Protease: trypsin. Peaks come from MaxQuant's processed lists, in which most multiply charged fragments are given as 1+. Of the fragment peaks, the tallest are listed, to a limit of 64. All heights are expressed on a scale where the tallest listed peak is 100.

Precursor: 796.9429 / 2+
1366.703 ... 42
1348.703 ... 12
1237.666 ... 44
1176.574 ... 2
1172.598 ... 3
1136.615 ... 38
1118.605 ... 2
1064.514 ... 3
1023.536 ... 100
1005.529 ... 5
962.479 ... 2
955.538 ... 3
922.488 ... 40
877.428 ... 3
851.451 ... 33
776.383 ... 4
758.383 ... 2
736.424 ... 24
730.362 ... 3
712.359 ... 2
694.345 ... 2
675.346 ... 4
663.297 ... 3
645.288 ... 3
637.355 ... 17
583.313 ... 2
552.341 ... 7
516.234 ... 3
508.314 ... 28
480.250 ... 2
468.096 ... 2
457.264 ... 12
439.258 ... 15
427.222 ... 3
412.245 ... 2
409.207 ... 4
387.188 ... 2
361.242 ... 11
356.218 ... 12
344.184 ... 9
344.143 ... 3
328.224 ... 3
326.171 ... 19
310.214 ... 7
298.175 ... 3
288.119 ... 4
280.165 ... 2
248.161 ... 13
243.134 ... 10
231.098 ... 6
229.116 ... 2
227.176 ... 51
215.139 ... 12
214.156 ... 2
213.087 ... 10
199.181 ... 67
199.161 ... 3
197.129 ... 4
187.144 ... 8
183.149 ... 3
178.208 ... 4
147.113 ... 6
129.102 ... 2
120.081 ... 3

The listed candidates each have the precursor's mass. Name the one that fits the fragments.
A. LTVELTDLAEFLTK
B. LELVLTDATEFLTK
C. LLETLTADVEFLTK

LLETLTADVEFLTK, candidate C. Matches (b and y ions) = 6 for A, 8 for B and 15 for C.

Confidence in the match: secure
Ions assigned: [(120.081, "immonium F"), (129.102, "y1-18"), (147.113, "y1"), (187.144, "internal TL-28"), (197.129, "internal TL-18"), (199.181, "a2"), (213.087, "internal ET-18"), (215.139, "internal TL"), (227.176, "b2"), (229.116, "internal VE"), (231.098, "internal ET"), (243.134, "internal LE"), (248.161, "y2"), (288.119, "internal TAD"), (326.171, "internal LET-18"), (328.224, "a3"), (344.143, "internal DVE"), (344.184, "internal LET"), (356.218, "b3"), (361.242, "y3"), (387.188, "internal TADV"), (439.258, "b4-18"), (457.264, "b4"), (508.314, "y4"), (552.341, "b5-18"), (637.355, "y5"), (675.346, "y12-17(2+)"), (736.424, "y6"), (851.451, "y7"), (922.488, "y8"), (1005.529, "y9-18"), (1023.536, "y9"), (1118.605, "y10-18"), (1136.615, "y10"), (1237.666, "y11"), (1348.703, "y12-18"), (1366.703, "y12")]